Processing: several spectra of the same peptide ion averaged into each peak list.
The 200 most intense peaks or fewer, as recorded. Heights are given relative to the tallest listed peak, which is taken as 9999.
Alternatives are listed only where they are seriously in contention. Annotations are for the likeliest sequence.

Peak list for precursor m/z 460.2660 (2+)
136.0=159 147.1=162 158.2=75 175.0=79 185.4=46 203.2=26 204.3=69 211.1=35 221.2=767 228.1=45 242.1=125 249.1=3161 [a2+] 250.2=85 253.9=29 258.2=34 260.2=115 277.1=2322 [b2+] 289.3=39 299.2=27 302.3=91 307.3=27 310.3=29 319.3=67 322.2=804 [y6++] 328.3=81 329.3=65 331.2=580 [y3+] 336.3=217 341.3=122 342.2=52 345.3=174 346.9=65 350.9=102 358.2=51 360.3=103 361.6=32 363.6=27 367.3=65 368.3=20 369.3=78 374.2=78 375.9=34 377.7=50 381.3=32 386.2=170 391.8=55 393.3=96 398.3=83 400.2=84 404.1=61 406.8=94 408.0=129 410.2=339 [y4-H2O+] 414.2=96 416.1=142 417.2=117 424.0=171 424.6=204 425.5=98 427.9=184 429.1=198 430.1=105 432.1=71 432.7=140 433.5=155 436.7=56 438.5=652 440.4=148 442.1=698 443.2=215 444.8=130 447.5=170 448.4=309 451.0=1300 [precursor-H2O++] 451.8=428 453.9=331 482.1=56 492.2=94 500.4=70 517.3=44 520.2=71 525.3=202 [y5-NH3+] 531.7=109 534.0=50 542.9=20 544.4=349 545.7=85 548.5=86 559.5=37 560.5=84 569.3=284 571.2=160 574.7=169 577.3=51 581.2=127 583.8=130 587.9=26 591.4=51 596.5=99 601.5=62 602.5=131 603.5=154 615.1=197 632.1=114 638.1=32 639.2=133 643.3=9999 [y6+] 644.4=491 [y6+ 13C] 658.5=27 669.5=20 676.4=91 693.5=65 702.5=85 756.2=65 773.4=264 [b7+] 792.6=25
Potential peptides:
- YLTNPALK [98%]
Modified residues: none; Formula: C43H70N10O12; Calculated mass: 918.5175 Da; Matched intensity: 61%; Source protein: Chromo domain-containing protein 1 (chp1, Q10103); Protein positions: 880-887; Species: Schizosaccharomyces pombe

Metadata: Taxonomy: Schizosaccharomyces pombe. Which fragmentation method? CID. Fragment tolerance: 0.5 m/z.